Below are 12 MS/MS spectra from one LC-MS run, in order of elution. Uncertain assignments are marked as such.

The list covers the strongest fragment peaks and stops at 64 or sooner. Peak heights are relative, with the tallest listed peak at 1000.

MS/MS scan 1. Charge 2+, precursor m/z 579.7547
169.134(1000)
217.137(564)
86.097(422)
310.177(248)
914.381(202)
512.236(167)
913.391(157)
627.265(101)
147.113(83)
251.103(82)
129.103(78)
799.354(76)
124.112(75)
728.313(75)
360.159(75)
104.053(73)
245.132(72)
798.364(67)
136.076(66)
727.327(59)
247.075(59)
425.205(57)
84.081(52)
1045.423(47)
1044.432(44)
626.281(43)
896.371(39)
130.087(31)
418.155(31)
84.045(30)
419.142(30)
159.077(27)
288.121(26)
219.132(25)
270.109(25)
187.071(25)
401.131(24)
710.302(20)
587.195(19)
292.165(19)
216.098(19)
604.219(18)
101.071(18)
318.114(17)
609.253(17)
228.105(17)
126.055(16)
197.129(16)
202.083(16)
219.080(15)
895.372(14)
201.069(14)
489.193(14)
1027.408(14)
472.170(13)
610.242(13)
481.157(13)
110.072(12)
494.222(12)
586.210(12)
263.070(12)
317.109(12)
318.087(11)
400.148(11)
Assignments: {"imm K-NH3": 84.081, "imm L/I": 86.097, "imm M": 104.053, "y1-H2O": 129.103, "y1-NH3": 130.087, "imm Y": 136.076, "y1": 147.113, "internal DA-CO": 159.077, "internal DA": 187.071, "a2": 217.137, "internal MD-CO": 219.080, "b2": 245.132, "internal MD": 247.075, "internal DAT-H2O": 270.109, "internal DAT": 288.121, "y2-H2O": 292.165, "y2": 310.177, "internal MDA": 318.114, "b3": 360.159, "internal TN[Deamidated]SD": 419.142, "y3": 425.205, "internal N[Deamidated]SDY": 481.157, "y4-H2O": 494.222, "y4": 512.236, "y5-H2O": 609.253, "y5-NH3": 610.242, "y5": 627.265, "y6-H2O": 710.302, "y6": 728.313, "y7": 799.354, "y8-H2O": 896.371, "y8": 914.381, "y9-H2O": 1027.408, "y9": 1045.423}
Leading candidate: LMDATN[Deamidated]SDYK 95%
Cleavages seen: 9 of 9
Protein: Larval serum protein 2 (Lsp2, Q24388)
Residues: 588-597
Observed mass: 1157.495 Da

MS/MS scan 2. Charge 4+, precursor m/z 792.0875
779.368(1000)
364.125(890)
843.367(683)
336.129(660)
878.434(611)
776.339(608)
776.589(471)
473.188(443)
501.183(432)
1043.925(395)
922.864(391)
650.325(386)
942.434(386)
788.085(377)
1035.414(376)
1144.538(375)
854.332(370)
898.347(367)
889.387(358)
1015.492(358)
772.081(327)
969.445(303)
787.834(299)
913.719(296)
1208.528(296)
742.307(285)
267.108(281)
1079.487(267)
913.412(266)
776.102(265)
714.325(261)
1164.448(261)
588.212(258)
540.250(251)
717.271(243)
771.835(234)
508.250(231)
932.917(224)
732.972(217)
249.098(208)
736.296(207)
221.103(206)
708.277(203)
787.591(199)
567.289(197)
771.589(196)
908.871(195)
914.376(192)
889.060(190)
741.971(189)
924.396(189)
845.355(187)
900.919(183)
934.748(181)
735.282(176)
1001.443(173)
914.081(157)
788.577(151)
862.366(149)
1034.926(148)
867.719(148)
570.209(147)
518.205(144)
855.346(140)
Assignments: {"internal HE-H2O": 249.098, "internal HE": 267.108, "a3": 336.129, "b3": 364.125, "a4": 473.188, "b4": 501.183, "y8-CH4SO++": 508.250, "b8++": 518.205, "y8++": 540.250, "y4": 567.289, "b5-H2O": 570.209, "b5": 588.212, "y5-CH4SO": 650.325, "b11++": 708.277, "y5": 714.325, "b6-H2O": 717.271, "b6": 735.282, "b17+++": 741.971, "b17+++ isotope": 742.307, "y6-CH4SO": 779.368, "p-H2O++++": 787.591, "p-NH3++++": 787.834, "p-NH3++++ isotope": 788.085, "y6": 843.367, "b13++": 854.332, "y7-CH4SO": 878.434, "y20+++": 889.060, "y20+++ isotope": 889.387, "b7": 898.347, "y14-CH4SO++": 900.919, "b14++": 922.864, "y14-NH3++": 924.396, "y14++": 932.917, "y21+++": 934.748, "y7": 942.434, "y15-CH4SO++": 969.445, "y15++": 1001.443, "y8-CH4SO": 1015.492, "b16-H2O++": 1034.926, "b8": 1035.414, "b16++": 1043.925, "y8": 1079.487, "y9-CH4SO": 1144.538, "b9": 1164.448, "y9": 1208.528}
Leading candidate: EN[Ammonia-loss]HHSFYHEHNYEHIEHVEM[Oxidation]YTQR 70% / none of these 30%
Observed mass: 3164.321 Da

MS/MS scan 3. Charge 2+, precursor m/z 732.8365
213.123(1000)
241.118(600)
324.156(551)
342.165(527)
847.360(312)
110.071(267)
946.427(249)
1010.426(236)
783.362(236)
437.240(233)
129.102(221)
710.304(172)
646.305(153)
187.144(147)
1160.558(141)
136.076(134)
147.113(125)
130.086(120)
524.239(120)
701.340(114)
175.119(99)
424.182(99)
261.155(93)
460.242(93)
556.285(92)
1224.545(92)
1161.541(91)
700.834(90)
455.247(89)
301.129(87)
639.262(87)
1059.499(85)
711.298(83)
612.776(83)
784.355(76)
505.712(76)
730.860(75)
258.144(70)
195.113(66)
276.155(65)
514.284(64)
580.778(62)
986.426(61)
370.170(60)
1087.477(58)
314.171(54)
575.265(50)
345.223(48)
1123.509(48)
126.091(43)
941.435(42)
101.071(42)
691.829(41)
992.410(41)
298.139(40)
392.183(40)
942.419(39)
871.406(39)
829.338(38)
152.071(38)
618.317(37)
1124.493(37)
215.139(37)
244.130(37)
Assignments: {"imm H": 110.071, "y1-H2O": 129.102, "y1-NH3": 130.086, "imm Y": 136.076, "y1": 147.113, "internal TI-CO": 187.144, "a2": 213.123, "internal TI": 215.139, "b2": 241.118, "y2-H2O": 258.144, "y2": 276.155, "internal YH": 301.129, "a3": 314.171, "b3-H2O": 324.156, "b3": 342.165, "y7-CH4SO++": 392.183, "y7++": 424.182, "b4-H2O": 437.240, "b4": 455.247, "y4-CH4SO": 460.242, "y8++": 505.712, "y4": 524.239, "y5-CH4SO": 575.265, "y10-CH4SO++": 580.778, "y10++": 612.776, "b5": 618.317, "y5": 639.262, "y6-CH4SO": 646.305, "p-CH4SO++": 700.834, "p-CH4SO++ isotope": 701.340, "y6": 710.304, "y7-CH4SO": 783.362, "y7-H2O": 829.338, "y7": 847.360, "b8": 941.435, "y8-CH4SO": 946.427, "y8-H2O": 992.410, "y8": 1010.426, "y9": 1123.509, "y10-CH4SO": 1160.558, "y10": 1224.545}
Leading candidate: [Delta:H(2)C(2)]-DVTIYHADTM[Oxidation]EK 90%
Cleavages seen: 9 of 11
Protein: Larval serum protein 1 alpha chain (Lsp1alpha, P11995)
Residues: 777-788
Observed mass: 1463.658 Da

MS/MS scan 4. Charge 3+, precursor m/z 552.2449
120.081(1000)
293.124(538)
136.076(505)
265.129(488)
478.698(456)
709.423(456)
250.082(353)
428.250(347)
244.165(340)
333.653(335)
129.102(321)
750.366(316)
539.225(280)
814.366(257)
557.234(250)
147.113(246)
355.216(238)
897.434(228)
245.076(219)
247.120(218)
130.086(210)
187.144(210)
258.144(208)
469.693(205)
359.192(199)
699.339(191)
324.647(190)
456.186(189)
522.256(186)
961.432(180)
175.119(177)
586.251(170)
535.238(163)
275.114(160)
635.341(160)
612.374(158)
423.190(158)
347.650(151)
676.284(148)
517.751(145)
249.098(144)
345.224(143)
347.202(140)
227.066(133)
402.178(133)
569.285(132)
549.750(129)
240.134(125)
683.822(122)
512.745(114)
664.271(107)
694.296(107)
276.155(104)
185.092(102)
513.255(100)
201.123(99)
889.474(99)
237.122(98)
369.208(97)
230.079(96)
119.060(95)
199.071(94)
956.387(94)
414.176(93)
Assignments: {"imm F": 120.081, "y1-H2O": 129.102, "y1-NH3": 130.086, "imm Y": 136.076, "y1": 147.113, "y2-H2O": 258.144, "a2": 265.129, "b2-H2O": 275.114, "y2": 276.155, "b2": 293.124, "b5++": 347.650, "y3-CH4SO": 359.192, "internal HYT": 402.178, "y3": 423.190, "b3": 456.186, "b7-H2O++": 469.693, "b7++": 478.698, "y8-CH4SO++": 517.751, "y4-CH4SO": 522.256, "b8++": 535.238, "b4-H2O": 539.225, "y8++": 549.750, "b4": 557.234, "y4": 586.251, "y5-CH4SO": 635.341, "b5-H2O": 676.284, "b5": 694.296, "y5": 699.339, "y6-CH4SO": 750.366, "y6": 814.366, "y7-CH4SO": 897.434, "b7": 956.387, "y7": 961.432}
Leading candidate: [Delta:H(2)C(2)]-EHYTHFDLYM[Oxidation]EK 85% / none of these 15%
Cleavages seen: 10 of 11
Protein: Larval serum protein 1 alpha chain (Lsp1alpha, P11995)
Residues: 67-78
Observed mass: 1653.713 Da

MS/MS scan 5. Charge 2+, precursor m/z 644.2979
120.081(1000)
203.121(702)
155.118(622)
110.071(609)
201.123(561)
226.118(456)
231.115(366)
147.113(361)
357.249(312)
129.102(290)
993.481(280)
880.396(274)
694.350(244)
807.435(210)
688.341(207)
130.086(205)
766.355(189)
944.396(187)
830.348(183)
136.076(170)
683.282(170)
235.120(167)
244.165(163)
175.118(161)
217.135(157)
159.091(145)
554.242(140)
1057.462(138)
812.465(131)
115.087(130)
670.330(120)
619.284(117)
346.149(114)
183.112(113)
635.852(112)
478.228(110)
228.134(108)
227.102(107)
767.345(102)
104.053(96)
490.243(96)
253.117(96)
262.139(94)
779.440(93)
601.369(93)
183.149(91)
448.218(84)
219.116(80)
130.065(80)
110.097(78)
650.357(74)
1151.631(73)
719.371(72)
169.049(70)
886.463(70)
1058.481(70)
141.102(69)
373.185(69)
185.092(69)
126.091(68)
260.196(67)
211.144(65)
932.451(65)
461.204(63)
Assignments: {"imm M": 104.053, "imm F": 120.081, "y1": 175.118, "a2": 203.121, "b2": 231.115, "y4-CH4SO": 490.243, "y4": 554.242, "y5-CH4SO": 619.284, "y5": 683.282, "y6-CH4SO": 766.355, "y6": 830.348, "y7-CH4SO": 880.396, "y7": 944.396, "y8-CH4SO": 993.481, "y8": 1057.462}
Leading candidate: VMLNFETM[Oxidation]MR 45% / VMLNFETMM[Oxidation]R 45%
The peaks do not settle the modification site.
Observed mass: 1286.581 Da

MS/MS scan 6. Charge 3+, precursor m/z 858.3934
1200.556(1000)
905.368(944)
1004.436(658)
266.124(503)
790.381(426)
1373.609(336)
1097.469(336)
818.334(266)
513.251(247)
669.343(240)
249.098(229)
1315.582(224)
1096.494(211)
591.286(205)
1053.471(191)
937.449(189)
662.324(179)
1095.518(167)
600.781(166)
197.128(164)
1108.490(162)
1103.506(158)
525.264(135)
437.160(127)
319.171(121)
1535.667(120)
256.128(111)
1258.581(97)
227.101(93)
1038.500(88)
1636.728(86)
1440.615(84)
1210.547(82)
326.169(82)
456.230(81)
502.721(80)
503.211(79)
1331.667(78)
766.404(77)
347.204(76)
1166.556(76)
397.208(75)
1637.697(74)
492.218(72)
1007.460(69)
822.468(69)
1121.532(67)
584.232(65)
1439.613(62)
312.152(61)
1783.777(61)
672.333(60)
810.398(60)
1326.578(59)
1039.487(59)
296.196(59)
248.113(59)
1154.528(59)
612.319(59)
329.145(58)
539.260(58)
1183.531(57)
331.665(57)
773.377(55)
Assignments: {"internal PV": 197.128, "internal PE": 227.101, "b2-H2O": 248.113, "b2-NH3": 249.098, "b2": 266.124, "internal PVV": 296.196, "internal DPV": 312.152, "y3": 319.171, "y7-H2O++": 326.169, "b6++": 331.665, "internal PEVA": 397.208, "y4": 456.230, "b4": 492.218, "y10++": 502.721, "y5": 513.251, "internal PEVAQ": 525.264, "b10-H2O++": 539.260, "b5": 591.286, "y12++": 600.781, "y6": 612.319, "b6": 662.324, "y7": 669.343, "internal PEVAQF": 672.333, "b7": 790.381, "y8": 818.334, "y9": 905.368, "b8": 937.449, "y10": 1004.436, "b9": 1038.500, "b10": 1095.518, "y11": 1103.506, "y22++": 1154.528, "y12-NH3": 1183.531, "y12": 1200.556, "b11": 1258.581, "y13": 1315.582, "b12": 1373.609, "y15": 1535.667, "y16": 1636.728, "y17": 1783.777}
Leading candidate: HQPEVAQFTGYDPVVSC[+45.9877]GVGHGSR 90%
Protein: Larval serum protein 2 (Lsp2, Q24388)
Residues: 635-658
Observed mass: 2572.158 Da

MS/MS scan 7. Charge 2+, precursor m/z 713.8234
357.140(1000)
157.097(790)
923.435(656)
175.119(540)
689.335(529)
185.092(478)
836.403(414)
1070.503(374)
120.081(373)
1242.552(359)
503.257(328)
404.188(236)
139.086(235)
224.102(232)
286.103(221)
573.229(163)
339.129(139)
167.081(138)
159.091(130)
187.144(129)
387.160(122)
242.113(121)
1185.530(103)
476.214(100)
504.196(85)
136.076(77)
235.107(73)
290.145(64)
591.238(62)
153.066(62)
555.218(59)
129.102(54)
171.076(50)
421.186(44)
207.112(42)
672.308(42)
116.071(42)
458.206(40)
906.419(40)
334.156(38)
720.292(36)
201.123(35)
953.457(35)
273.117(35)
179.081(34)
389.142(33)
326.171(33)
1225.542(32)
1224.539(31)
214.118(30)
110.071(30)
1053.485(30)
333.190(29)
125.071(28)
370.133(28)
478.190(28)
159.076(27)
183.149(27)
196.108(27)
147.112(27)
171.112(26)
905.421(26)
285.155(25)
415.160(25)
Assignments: {"imm F": 120.081, "a2": 157.097, "imm W": 159.091, "b2-H2O": 167.081, "y1": 175.119, "b2": 185.092, "internal FS-CO": 207.112, "a3": 214.118, "b3-H2O": 224.102, "internal FS": 235.107, "b3": 242.113, "y2-NH3": 273.117, "y2": 290.145, "internal FW": 334.156, "b4-H2O": 339.129, "b4": 357.140, "y3-NH3": 387.160, "y3": 404.188, "internal SFW": 421.186, "y4": 503.257, "b6-H2O": 573.229, "b6": 591.238, "y5-NH3": 672.308, "y5": 689.335, "b7-H2O": 720.292, "y6": 836.403, "y7-H2O": 905.421, "y7": 923.435, "y8-NH3": 1053.485, "y8": 1070.503, "y9": 1185.530, "y10-H2O": 1224.539, "y10-H2O isotope": 1225.542, "y10": 1242.552}
Leading candidate: [Delta:H(2)C(2)]-ASGDFSFWVNDR 80% / none of these 20%
Observed mass: 1425.632 Da

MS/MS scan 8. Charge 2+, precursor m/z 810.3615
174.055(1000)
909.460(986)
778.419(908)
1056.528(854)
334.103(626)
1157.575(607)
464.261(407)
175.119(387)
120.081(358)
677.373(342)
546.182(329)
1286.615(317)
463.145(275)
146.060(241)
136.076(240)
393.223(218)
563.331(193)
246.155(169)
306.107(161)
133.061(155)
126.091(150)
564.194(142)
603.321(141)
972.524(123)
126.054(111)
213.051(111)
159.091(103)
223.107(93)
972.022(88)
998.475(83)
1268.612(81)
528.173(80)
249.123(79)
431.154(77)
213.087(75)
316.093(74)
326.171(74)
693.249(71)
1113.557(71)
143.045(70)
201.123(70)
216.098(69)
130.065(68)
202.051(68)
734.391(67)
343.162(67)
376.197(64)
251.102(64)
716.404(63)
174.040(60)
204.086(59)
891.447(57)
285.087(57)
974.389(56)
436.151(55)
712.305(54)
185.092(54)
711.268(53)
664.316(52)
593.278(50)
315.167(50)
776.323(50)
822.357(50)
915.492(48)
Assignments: {"imm F": 120.081, "imm W": 159.091, "y1": 175.119, "internal TN": 216.098, "y2": 246.155, "internal TF": 249.123, "a2": 306.107, "internal TNV": 315.167, "b2-H2O": 316.093, "b2": 334.103, "y3-NH3": 376.197, "y3": 393.223, "b3": 463.145, "y4": 464.261, "b4-H2O": 546.182, "y5": 563.331, "b4": 564.194, "y6": 677.373, "b5-H2O": 693.249, "b5": 711.268, "y7": 778.419, "y8-H2O": 891.447, "y8": 909.460, "y9": 1056.528, "y10": 1157.575, "y11-H2O": 1268.612, "y11": 1286.615}
Leading candidate: DW[Dioxidation]ETFMTNVAFAR 90%
Cleavages seen: 11 of 12
Protein: Larval serum protein 1 alpha chain (Lsp1alpha, P11995)
Residues: 118-130
Observed mass: 1618.708 Da

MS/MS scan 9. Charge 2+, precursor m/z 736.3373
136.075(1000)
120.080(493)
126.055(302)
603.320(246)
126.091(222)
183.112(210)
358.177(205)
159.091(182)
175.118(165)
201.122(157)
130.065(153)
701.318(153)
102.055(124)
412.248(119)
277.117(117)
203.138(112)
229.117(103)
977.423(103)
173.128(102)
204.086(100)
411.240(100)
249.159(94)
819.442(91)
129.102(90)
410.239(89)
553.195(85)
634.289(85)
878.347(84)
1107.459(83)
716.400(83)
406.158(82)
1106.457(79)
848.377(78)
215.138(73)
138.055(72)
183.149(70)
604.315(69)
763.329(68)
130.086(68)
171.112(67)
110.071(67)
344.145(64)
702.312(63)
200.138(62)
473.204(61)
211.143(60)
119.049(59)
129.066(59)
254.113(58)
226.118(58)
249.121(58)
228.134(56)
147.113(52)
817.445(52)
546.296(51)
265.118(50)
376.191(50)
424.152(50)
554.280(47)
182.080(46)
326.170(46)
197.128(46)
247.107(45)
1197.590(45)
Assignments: {"imm E": 102.055, "imm F": 120.080, "imm Y": 136.075, "a2": 201.122, "y2": 203.138, "b2": 229.117, "internal DPL": 326.170, "b3": 344.145, "internal PLM[Oxidation]": 358.177, "internal FEE": 406.158, "internal M[Oxidation]FE": 424.152, "internal DPLM[Oxidation]": 473.204, "internal M[Oxidation]FEE": 553.195, "b5": 554.280, "internal PLM[Oxidation]FE": 634.289, "b6": 701.318, "internal PLM[Oxidation]FEE": 763.329, "b7": 848.377, "b8": 977.423, "b9": 1106.457, "b9 isotope": 1107.459}
Leading candidate: VEDPLM[Oxidation]FEEYIA 90%
Cleavages seen: 8 of 11
Protein: Larval serum protein 1 alpha chain (Lsp1alpha, P11995)
Residues: 46-57
Observed mass: 1470.660 Da

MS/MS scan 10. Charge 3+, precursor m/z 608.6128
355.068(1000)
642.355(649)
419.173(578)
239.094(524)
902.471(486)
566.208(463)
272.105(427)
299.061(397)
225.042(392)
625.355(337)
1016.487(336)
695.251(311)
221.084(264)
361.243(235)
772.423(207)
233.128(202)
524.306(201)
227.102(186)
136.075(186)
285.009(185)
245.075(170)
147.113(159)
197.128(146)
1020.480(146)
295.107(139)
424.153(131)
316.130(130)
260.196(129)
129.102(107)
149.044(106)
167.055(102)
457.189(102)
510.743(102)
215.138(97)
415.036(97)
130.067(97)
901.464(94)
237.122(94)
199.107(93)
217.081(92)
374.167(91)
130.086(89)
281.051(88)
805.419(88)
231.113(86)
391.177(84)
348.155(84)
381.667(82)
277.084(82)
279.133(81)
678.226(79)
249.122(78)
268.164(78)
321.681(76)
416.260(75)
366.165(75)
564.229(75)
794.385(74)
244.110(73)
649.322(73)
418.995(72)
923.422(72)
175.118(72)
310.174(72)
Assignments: {"y1-H2O": 129.102, "a1": 130.067, "y1-NH3": 130.086, "imm Y": 136.075, "y1": 147.113, "a2": 244.110, "y2": 260.196, "b2": 272.105, "internal TYT-H2O": 348.155, "y3": 361.243, "internal TYT": 366.165, "a3": 391.177, "b3": 419.173, "internal FM[Oxidation]E": 424.153, "y4": 524.306, "b4": 566.208, "y5": 625.355, "b5-NH3": 678.226, "b5": 695.251, "y6": 772.423, "y7": 901.464, "y8": 1016.487}
Leading candidate: [Delta:H(2)C(2)]-MNFM[Oxidation]EIDEFTYTLK 90%
Cleavages seen: 12 of 13
Protein: Larval serum protein 1 alpha chain (Lsp1alpha, P11995)
Residues: 635-648
Observed mass: 1822.817 Da

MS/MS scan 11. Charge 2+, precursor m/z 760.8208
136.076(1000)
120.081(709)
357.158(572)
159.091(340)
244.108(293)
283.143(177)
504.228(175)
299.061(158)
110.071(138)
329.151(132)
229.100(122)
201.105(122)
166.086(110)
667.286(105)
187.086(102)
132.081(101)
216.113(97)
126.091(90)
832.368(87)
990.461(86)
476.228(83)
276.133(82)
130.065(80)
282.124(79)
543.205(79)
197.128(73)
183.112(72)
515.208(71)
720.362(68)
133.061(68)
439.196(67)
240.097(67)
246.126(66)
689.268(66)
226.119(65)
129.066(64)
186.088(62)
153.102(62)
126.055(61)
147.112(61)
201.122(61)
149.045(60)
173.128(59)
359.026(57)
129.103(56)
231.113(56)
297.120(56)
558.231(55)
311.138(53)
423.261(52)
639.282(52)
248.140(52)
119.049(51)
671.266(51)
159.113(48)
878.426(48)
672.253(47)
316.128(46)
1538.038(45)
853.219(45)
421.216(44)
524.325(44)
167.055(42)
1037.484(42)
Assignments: {"imm F": 120.081, "imm Y": 136.076, "imm W": 159.091, "y1": 166.086, "internal QG": 186.088, "internal MP-CO": 201.105, "a2": 216.113, "internal MP": 229.100, "b2": 244.108, "internal QF-CO": 248.140, "internal QF": 276.133, "y2-H2O": 311.138, "internal WE": 316.128, "y2": 329.151, "internal PMQ": 357.158, "internal QFY": 439.196, "internal PMQF": 504.228, "b5": 558.231, "internal PMQFY": 667.286, "b6-H2O": 671.266, "b6": 689.268, "y6": 832.368}
Leading candidate: GWEQGMPMQFYF 80% / none of these 20%
Observed mass: 1519.627 Da

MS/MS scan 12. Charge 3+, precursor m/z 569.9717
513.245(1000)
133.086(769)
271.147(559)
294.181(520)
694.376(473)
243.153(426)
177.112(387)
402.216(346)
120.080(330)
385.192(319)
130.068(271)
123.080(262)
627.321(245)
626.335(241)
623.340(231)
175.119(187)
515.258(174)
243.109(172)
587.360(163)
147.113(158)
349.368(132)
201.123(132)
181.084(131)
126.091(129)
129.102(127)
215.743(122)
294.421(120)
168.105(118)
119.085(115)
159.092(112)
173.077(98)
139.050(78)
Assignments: {"imm F": 120.080, "y1-H2O": 129.102, "a1": 130.068, "y1": 147.113, "internal SL": 201.123, "internal NQ": 243.109, "a2": 243.153, "b2": 271.147, "y2": 294.181, "b3": 385.192, "b4": 513.245, "y5": 623.340, "b5": 626.335, "y6": 694.376}
Leading candidate: [Delta:H(2)C(2)]-MLNQITSSLADTLFK 90%
Cleavages seen: 8 of 14
Observed mass: 1706.893 Da

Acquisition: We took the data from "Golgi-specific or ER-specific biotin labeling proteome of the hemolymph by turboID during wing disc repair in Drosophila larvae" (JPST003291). Taxon: Drosophila melanogaster. The study asks which fat body-derived humoral proteins, secreted through the Golgi, support wing imaginal disc repair in Drosophila larvae. Golgi-targeted (Mgat2-V5-TurboID), ER-targeted (BirA*G3-ER) or cytosolic (V5-TurboID) biotin ligases were expressed in the fat body. Biotinylated hemolymph proteins were profiled at 0 h and 6 h after genetic wing disc ablation, or without ablation, in three biological replicates. The sample: material: larval hemolymph; genotype: fat body Mgat2-V5-TurboID (Golgi-targeted); treatment: wing disc ablation. Proteins were proteolysed with trypsin. Acquisition: HCD on Q Exactive.